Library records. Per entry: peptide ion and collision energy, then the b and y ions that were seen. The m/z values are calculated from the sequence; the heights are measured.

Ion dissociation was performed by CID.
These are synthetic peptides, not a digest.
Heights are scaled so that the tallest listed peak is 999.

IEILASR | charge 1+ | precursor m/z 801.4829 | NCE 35
243.134 [80] [b2]
262.151 [10] [y2]
333.188 [20] [y3]
356.218 [140] [b3]
446.272 [30] [y4]
469.302 [50] [b4]
540.339 [40] [b5]
559.356 [999] [y5]
688.399 [20] [y6]

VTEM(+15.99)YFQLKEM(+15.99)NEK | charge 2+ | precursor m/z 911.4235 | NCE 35
537.234 [400] [y4]
666.276 [999] [y5]
746.844 [200] [y11^2]
794.371 [799] [y6]
811.365 [599] [y12^2]
838.371 [400] [b13^2]
861.889 [400] [y13^2]
1028.476 [400] [b8]
1035.514 [400] [y8]
1182.582 [400] [y9]
1285.613 [400] [b10]
1345.646 [200] [y10]

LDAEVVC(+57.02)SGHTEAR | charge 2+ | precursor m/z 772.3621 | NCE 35
229.118 [35] [b2]
246.156 [106] [y2]
300.155 [118] [b3]
375.199 [59] [y3]
429.198 [82] [b4]
459.198 [35] [y8^2]
476.246 [200] [y4]
508.733 [59] [y9^2]
528.266 [165] [b5]
558.267 [129] [y10^2]
613.305 [247] [y5]
622.788 [106] [y11^2]
627.335 [141] [b6]
649.788 [165] [b12^2]
658.307 [694] [y12^2]
670.327 [317] [y6]
685.306 [47] [b13^2]
715.820 [188] [y13^2]
757.359 [411] [y7]
787.365 [35] [b7]
874.398 [35] [b8]
917.389 [999] [y8]
931.419 [59] [b9]
1016.458 [999] [y9]
1068.478 [129] [b10]
1115.526 [306] [y10]
1169.526 [94] [b11]
1244.569 [47] [y11]
1298.568 [200] [b12]
1315.606 [24] [y12]
1369.605 [71] [b13]

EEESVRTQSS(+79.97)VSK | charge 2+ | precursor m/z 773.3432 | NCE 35
333.213 [20] [y3]
579.779 [10] [y10^2]
587.244 [20] [y5]
644.301 [20] [y11^2]
700.290 [100] [b12^2]
708.822 [20] [y12^2]
715.302 [999] [y6]
730.337 [20] [b6]
816.350 [20] [y7]
959.443 [20] [b8]
1312.542 [10] [b11]

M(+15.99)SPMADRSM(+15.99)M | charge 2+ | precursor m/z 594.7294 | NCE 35
235.075 [219] [b2]
297.094 [31] [y2]
384.126 [42] [y3]
403.170 [21] [b7^2]
446.686 [21] [b8^2]
463.168 [52] [b4]
477.696 [999] [y8^2]
520.204 [427] [b9^2]
521.212 [42] [y9^2]
534.205 [52] [b5]
540.227 [187] [y4]
649.232 [42] [b6]
655.254 [146] [y5]
726.291 [166] [y6]
805.333 [73] [b7]
857.331 [52] [y7]
892.365 [42] [b8]
954.384 [728] [y8]
1039.401 [10] [b9]
1041.416 [21] [y9]

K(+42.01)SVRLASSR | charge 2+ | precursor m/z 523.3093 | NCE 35
175.119 [460] [y1]
257.161 [60] [b4^2]
258.145 [260] [b2]
262.151 [140] [y2]
267.156 [20] [y5^2]
313.703 [110] [b5^2]
345.206 [130] [y6^2]
349.183 [340] [y3]
357.213 [200] [b3]
392.737 [110] [b7^2]
394.741 [220] [y7^2]
420.220 [649] [y4]
436.253 [80] [b8^2]
438.257 [230] [y8^2]
533.304 [819] [y5]
626.398 [210] [b5]
689.405 [70] [y6]
697.436 [869] [b6]
784.468 [779] [b7]
788.474 [60] [y7]
871.500 [999] [b8]
875.506 [20] [y8]

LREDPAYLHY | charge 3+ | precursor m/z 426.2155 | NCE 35
135.600 [60] [b2^2]
182.081 [90] [y1]
257.635 [110] [b4^2]
270.192 [20] [b2]
298.147 [290] [y4^2]
306.161 [280] [b5^2]
319.140 [70] [y2]
333.666 [30] [y5^2]
341.680 [999] [b6^2]
382.192 [150] [y6^2]
399.235 [50] [b3]
432.224 [160] [y3]
439.706 [170] [y7^2]
479.753 [20] [b8^2]
514.262 [140] [b4]
548.283 [80] [b9^2]
595.287 [979] [y4]
611.315 [150] [b5]
666.325 [50] [y5]
682.352 [150] [b6]
763.377 [30] [y6]